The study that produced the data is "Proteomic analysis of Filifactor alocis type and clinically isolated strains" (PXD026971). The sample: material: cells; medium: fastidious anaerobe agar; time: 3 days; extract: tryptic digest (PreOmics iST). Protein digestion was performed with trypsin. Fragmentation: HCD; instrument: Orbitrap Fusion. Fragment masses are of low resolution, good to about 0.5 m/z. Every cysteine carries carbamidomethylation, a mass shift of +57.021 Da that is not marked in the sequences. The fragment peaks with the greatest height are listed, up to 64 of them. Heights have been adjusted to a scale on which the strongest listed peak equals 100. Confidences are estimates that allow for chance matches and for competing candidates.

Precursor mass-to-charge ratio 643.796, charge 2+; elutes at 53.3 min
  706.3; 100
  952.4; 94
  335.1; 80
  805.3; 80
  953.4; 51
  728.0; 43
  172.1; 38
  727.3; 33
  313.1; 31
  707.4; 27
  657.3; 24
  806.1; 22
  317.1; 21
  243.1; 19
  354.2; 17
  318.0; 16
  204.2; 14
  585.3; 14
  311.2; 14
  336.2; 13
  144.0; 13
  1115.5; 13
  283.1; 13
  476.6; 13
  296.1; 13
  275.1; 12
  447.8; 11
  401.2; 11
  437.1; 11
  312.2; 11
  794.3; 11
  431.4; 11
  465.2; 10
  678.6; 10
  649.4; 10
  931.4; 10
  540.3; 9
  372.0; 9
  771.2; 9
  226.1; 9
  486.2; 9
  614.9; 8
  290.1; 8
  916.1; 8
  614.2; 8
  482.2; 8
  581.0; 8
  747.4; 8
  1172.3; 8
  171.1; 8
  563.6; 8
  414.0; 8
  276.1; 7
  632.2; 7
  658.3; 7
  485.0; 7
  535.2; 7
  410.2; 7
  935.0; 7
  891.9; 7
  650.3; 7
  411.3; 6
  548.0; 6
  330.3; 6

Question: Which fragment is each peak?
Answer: 204.2 (y2), 275.1 (y3), 535.2 (y5), 649.4 (y6), 706.3 (y7), 805.3 (y8), 952.4 (y9), 476.6 (y9++), 1115.5 (y10), 172.1 (b2), 335.1 (b3), 482.2 (b4), 632.2 (y6-NH3), 317.1 (b3-H2O), 465.2 (b4-NH3), 144.0 (a2), 707.4 (y7 iso1), 806.1 (y8 iso1), 953.4 (y9 iso1)

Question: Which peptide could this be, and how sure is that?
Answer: NGYFVGNMEAGK [0.99]